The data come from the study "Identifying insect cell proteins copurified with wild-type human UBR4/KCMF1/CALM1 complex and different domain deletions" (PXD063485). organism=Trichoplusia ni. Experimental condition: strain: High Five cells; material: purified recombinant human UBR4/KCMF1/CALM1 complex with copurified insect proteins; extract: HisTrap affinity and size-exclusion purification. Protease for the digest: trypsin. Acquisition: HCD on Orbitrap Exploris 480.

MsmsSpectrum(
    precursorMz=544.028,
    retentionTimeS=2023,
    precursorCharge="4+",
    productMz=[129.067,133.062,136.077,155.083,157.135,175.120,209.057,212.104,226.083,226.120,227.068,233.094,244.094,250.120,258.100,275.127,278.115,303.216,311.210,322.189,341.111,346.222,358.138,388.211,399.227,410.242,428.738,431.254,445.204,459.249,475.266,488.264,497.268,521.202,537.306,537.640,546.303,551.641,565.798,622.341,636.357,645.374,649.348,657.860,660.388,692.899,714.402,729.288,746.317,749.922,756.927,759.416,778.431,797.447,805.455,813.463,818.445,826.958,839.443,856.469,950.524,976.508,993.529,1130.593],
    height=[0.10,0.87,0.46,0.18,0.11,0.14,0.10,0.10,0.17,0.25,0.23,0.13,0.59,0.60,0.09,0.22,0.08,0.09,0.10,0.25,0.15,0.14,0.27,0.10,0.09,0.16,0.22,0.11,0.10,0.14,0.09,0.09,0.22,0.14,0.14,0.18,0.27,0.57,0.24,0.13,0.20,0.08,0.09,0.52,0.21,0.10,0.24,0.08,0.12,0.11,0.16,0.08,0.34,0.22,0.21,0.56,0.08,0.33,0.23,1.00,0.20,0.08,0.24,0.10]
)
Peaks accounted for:
175.12,y(1)
346.22,y(2)
475.27,y(3)
546.30,y(4)
645.37,y(5)
759.42,y(6)
856.47,y(7)
428.74,y(7)++
993.53,y(8)
497.27,y(8)++
1130.59,y(9)
565.80,y(9)++
622.34,y(10)++
657.86,y(11)++
714.40,y(12)++
749.92,y(13)++
778.43,y(14)++
826.96,y(15)++
551.64,y(15)+++
244.09,b(2)
358.14,b(3)
521.20,b(4)
746.32,b(7)
839.44,y(7)-NH3
976.51,y(8)-NH3
488.26,y(8)-H2O++
649.35,y(11)-NH3++
818.45,y(15)-NH3++
226.08,b(2)-H2O
227.07,b(2)-NH3
341.11,b(3)-NH3
729.29,b(7)-NH3
129.07,int GA
155.08,int PG
212.10,int PN
226.12,int PGA
250.12,int NY-CO
275.13,int HH
278.12,int NY
322.19,int AIH
388.21,int IHH
410.24,int PGAIA
459.25,int AIHH
136.08,imm(Y)
Interpretation: DQNYPGAIAIHHPNVAEK[Carbamyl]R, very likely, 85% or other, long shot, 15%
Chemical formula: C94H145N31O29
Explained intensity: 72%
Source protein: Protease 1 (P15636)
Location: 343-361
Species: Achromobacter lyticus